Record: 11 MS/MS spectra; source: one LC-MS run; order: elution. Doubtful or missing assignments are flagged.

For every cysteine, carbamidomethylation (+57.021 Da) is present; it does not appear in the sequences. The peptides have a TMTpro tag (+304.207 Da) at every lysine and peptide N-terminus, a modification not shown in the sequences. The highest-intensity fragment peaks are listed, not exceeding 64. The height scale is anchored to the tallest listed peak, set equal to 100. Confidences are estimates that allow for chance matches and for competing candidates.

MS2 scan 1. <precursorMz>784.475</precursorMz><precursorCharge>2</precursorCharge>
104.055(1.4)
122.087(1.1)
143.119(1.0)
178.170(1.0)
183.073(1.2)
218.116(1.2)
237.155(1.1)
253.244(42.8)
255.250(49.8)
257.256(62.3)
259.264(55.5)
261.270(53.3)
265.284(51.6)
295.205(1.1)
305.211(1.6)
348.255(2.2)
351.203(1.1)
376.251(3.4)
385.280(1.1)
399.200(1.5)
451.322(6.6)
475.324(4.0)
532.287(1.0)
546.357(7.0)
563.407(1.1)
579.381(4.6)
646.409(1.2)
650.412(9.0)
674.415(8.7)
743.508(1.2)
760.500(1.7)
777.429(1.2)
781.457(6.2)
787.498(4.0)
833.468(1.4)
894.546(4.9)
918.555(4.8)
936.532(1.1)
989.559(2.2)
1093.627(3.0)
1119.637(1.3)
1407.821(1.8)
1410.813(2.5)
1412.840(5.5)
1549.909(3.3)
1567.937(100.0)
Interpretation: AVAQLMAQK
Match confidence: probable, 90%
Close rivals: nothing close
Intensity explained: 14%
Identified fragments: 104.06 is immonium M, 348.26 is a1, 376.25 is b1, 451.32 is y1, 475.32 is b2, 546.36 is b3, 579.38 is y2, 650.41 is y3, 674.42 is b4, 781.46 is y4, 787.50 is b5, 894.55 is y5, 918.56 is b6, 989.56 is b7, 1093.63 is y7

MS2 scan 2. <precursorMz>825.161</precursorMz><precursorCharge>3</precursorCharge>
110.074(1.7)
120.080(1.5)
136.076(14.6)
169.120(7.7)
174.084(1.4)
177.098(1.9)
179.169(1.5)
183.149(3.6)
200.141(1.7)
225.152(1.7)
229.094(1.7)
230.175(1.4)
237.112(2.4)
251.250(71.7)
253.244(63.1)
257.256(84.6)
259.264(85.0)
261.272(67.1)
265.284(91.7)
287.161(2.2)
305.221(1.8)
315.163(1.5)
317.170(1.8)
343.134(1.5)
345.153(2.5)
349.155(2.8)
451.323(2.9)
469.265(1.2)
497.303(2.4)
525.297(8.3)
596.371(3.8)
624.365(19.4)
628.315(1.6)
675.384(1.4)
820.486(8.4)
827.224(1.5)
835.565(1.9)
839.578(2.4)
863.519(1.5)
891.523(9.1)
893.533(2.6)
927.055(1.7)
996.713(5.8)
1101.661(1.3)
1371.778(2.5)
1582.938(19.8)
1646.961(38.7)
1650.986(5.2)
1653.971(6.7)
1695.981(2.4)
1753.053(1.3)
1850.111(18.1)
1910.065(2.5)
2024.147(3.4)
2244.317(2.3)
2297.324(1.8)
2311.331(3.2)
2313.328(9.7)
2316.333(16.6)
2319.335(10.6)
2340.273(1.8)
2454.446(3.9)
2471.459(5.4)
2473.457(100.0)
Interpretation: GYVPVAPICTDKIK
Match confidence: probable, 90%
Close rivals: nothing close
Intensity explained: 26%
Identified fragments: 136.08 is immonium Y, 451.32 is y1, 497.30 is a2, 525.30 is b2, 596.37 is a3, 624.37 is b3, 820.49 is b5, 891.52 is b6, 996.71 is y3, 1101.66 is b8, 1582.94 is y8, 1653.97 is y9, 1753.05 is y10, 1850.11 is y11, 1910.07 is b12, 2473.46 is p

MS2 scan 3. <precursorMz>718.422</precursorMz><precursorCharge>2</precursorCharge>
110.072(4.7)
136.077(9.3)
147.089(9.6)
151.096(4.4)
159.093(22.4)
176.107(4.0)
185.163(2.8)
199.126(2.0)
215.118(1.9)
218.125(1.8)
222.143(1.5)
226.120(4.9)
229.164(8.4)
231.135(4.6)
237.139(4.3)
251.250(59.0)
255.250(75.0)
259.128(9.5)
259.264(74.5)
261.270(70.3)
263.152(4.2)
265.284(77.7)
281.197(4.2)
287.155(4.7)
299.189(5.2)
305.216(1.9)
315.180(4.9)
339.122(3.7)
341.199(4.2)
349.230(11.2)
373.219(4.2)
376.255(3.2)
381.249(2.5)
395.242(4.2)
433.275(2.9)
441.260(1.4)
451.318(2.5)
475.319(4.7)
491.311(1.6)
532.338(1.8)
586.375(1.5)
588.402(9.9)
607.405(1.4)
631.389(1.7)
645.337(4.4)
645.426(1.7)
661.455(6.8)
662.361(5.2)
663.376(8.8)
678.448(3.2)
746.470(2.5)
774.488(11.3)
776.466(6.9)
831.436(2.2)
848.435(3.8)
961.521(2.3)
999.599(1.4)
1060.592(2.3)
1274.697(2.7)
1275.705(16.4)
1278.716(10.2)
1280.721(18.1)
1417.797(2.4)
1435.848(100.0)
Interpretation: AVIWPQYVR
Match confidence: probable, 90%
Close rivals: nothing close
Intensity explained: 11%
Identified fragments: 136.08 is immonium Y, 159.09 is immonium W, 305.22 is whole tag, 376.26 is b1, 475.32 is b2, 588.40 is b3, 645.34 is y5-NH3, 662.36 is y5, 774.49 is b4, 848.44 is y6, 961.52 is y7, 999.60 is b6, 1060.59 is y8

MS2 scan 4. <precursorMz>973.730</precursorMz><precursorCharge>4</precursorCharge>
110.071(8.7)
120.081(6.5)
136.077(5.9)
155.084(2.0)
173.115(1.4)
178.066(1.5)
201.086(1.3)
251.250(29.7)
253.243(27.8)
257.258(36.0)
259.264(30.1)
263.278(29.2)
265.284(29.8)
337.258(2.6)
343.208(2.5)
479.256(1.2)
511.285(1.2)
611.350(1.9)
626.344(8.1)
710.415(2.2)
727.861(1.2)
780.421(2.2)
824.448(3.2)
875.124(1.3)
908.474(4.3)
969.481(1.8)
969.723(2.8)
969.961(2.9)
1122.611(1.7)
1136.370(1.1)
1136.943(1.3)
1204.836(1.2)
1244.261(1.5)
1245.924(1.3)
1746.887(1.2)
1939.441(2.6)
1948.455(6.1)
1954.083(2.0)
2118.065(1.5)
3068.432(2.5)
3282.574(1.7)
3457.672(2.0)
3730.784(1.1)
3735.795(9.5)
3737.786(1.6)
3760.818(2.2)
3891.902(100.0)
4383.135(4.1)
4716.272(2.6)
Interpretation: EAFQCICCQELVFRPVTTVCQHNVCK
Match confidence: uncertain, 60%
Close rivals: another sequence or form - uncertain, 40%
Identified fragments: 110.07 is immonium H, 120.08 is immonium F, 611.35 is y2, 710.42 is y3, 780.42 is b4, 824.45 is y4, 969.48 is p-NH3(4+), 1122.61 is y16-H2O(2+), 1746.89 is y12, 3068.43 is b22, 3891.90 is p

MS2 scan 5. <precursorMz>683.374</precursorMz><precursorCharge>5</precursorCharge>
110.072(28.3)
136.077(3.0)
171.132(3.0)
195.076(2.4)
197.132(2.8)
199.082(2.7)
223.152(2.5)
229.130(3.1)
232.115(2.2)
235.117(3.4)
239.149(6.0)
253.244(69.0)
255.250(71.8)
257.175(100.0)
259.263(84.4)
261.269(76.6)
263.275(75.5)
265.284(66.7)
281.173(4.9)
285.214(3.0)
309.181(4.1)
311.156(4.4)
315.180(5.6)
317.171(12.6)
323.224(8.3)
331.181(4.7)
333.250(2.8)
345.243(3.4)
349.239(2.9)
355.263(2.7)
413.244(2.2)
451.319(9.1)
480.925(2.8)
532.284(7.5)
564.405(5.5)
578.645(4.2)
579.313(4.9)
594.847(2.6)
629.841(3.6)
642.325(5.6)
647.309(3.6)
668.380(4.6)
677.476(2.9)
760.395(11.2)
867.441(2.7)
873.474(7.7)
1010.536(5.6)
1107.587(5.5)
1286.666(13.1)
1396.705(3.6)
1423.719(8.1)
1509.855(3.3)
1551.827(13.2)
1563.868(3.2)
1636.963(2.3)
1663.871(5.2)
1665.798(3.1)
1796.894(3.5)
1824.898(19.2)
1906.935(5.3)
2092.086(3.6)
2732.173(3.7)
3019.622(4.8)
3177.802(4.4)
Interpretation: KMCEEHQLCVVAVLPHILDTGAAGR
Match confidence: probable, 90%
Close rivals: nothing close
Intensity explained: 14%
Identified fragments: 110.07 is immonium H, 532.28 is y6, 579.31 is b4(2+), 647.31 is y7, 760.40 is y8, 873.47 is y9, 1010.54 is y10, 1107.59 is y11, 1286.67 is b5, 1423.72 is b6, 1796.89 is a9, 1824.90 is b9, 1906.94 is b10-NH3

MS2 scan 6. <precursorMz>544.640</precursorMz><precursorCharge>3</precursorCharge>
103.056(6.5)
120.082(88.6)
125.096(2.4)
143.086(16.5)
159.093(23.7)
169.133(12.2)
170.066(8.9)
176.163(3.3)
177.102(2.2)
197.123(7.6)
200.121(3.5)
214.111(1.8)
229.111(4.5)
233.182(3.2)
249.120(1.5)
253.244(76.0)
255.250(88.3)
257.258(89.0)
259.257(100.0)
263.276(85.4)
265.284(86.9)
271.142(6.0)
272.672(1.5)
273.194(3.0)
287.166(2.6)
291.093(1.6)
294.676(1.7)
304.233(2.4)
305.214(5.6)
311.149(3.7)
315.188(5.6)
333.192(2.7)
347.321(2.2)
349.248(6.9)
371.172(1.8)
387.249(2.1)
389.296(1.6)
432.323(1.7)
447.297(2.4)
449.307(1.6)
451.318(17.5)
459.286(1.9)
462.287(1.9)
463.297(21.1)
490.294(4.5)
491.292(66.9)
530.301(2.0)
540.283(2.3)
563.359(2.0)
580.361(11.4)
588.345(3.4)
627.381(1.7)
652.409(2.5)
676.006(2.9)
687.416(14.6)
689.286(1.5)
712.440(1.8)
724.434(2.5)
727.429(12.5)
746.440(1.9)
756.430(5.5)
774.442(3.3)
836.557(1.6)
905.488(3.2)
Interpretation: WPVSMFEK
Match confidence: secure, 99%
Close rivals: nothing close
Intensity explained: 29%
Identified fragments: 120.08 is immonium F, 159.09 is immonium W, 305.21 is whole tag, 451.32 is y1, 463.30 is a1, 491.29 is b1, 580.36 is y2, 588.35 is b2, 687.42 is b3, 727.43 is y3, 756.43 is b4-H2O, 774.44 is b4, 905.49 is b5

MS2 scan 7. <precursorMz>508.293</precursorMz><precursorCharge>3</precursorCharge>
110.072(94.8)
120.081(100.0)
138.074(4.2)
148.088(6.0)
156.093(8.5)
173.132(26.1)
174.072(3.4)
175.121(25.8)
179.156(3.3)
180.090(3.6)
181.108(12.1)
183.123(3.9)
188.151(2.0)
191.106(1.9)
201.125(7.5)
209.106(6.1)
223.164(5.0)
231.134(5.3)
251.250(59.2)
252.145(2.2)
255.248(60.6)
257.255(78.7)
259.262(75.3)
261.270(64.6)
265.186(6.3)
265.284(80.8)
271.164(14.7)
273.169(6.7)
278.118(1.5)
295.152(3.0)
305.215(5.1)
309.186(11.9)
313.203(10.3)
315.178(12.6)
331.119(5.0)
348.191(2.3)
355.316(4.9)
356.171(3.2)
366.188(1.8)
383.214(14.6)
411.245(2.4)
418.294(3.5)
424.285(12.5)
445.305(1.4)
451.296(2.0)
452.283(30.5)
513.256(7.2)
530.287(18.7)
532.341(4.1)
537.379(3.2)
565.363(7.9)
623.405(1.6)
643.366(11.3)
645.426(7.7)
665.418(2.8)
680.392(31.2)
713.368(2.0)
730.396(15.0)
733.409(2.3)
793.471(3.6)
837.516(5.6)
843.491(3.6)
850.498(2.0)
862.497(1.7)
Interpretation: FLDLSLFAHR
Match confidence: secure, 99%
Close rivals: nothing close
Intensity explained: 39%
Identified fragments: 110.07 is immonium H, 120.08 is immonium F, 175.12 is y1, 295.15 is y2-NH3, 305.22 is whole tag, 348.19 is int. SLF, 356.17 is int. FAH, 366.19 is y3-NH3, 383.21 is y3, 424.29 is a1, 452.28 is b1, 513.26 is y4-NH3, 530.29 is y4, 537.38 is a2, 565.36 is b2, 643.37 is y5, 680.39 is b3, 713.37 is y6-NH3, 730.40 is y6, 793.47 is b4, 843.49 is y7, 862.50 is b5-H2O

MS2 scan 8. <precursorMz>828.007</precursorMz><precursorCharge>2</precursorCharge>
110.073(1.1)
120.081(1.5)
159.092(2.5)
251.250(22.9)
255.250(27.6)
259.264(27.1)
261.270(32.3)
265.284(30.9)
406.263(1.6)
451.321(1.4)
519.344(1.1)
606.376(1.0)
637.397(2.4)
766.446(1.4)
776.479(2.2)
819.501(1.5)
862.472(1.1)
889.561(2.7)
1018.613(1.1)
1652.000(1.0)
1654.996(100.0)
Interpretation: TLSGLLEWK
Match confidence: probable, 90%
Close rivals: nothing close
Intensity explained: 45%
Identified fragments: 159.09 is immonium W, 406.26 is b1, 451.32 is y1, 519.34 is b2, 606.38 is b3, 637.40 is y2, 766.45 is y3, 776.48 is b5, 819.50 is p-NH3(2+), 889.56 is b6, 1018.61 is b7, 1655.00 is p

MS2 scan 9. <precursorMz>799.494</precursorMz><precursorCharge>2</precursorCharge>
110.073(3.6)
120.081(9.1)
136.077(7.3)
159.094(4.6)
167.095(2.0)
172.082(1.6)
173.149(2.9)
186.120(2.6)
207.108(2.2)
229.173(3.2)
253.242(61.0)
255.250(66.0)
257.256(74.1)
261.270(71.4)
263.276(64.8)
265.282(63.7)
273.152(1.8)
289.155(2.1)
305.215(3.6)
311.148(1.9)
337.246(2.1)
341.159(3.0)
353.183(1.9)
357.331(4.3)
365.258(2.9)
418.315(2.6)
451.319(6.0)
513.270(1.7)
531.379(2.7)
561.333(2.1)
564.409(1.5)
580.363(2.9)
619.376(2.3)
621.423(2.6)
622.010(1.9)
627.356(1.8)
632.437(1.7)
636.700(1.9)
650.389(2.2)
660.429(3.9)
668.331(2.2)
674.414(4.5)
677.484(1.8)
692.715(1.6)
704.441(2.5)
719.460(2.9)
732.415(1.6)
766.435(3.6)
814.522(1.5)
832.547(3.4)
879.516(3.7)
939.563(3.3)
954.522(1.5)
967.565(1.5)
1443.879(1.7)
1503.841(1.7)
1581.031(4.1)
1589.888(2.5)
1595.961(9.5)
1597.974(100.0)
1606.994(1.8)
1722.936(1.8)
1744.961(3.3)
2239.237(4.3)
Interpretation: LLTSLWEK
Match confidence: probable, 90%
Close rivals: nothing close
Intensity explained: 20%
Identified fragments: 159.09 is immonium W, 305.22 is whole tag, 451.32 is y1, 531.38 is b2, 580.36 is y2, 632.44 is b3, 719.46 is b4, 766.44 is y3, 814.52 is b5-H2O, 832.55 is b5, 879.52 is y4, 1597.97 is p

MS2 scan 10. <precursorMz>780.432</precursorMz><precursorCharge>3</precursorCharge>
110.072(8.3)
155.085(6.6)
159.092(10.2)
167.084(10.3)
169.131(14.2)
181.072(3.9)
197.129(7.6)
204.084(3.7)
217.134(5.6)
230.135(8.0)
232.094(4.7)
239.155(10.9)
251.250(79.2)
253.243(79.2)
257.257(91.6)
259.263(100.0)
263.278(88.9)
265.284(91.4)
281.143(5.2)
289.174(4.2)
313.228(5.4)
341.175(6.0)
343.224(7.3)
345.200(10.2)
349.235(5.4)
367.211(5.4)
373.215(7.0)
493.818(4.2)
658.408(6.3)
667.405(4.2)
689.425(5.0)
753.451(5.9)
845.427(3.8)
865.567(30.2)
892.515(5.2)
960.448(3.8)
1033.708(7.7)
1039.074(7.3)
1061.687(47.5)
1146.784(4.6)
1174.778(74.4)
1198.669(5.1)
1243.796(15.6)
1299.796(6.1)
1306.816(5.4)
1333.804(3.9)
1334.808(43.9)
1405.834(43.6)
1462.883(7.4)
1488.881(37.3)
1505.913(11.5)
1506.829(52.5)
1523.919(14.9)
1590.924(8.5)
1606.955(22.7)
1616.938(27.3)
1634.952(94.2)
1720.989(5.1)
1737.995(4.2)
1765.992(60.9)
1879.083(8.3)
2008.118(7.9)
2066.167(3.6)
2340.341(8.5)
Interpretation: TAANAQYRGVLGTILTMVR
Match confidence: uncertain, 60%
Close rivals: another sequence or form - uncertain, 40%
Identified fragments: 658.41 is y12(2+), 1506.83 is b12, 1720.99 is b14, 2066.17 is b17

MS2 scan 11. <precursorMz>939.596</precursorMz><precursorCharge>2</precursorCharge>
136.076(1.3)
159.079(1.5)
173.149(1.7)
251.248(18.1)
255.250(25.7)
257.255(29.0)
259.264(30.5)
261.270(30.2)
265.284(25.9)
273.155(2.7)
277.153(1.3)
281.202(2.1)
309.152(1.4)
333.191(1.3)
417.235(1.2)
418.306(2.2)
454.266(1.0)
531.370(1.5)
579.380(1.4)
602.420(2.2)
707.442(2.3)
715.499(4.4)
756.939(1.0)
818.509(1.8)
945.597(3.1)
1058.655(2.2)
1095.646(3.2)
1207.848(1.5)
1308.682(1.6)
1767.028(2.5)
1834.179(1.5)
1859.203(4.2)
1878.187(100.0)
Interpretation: LLAITELLQQK
Match confidence: probable, 90%
Close rivals: nothing close
Intensity explained: 37%
Identified fragments: 418.31 is b1, 579.38 is y2, 602.42 is b3, 707.44 is y3, 715.50 is b4, 945.60 is b6, 1878.19 is p

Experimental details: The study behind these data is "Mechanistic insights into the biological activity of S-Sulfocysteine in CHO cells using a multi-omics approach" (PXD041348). Taxon: Cricetulus griseus. Peptides were produced with trypsin as the protease. Measurements were performed with timsTOF Pro as the instrument.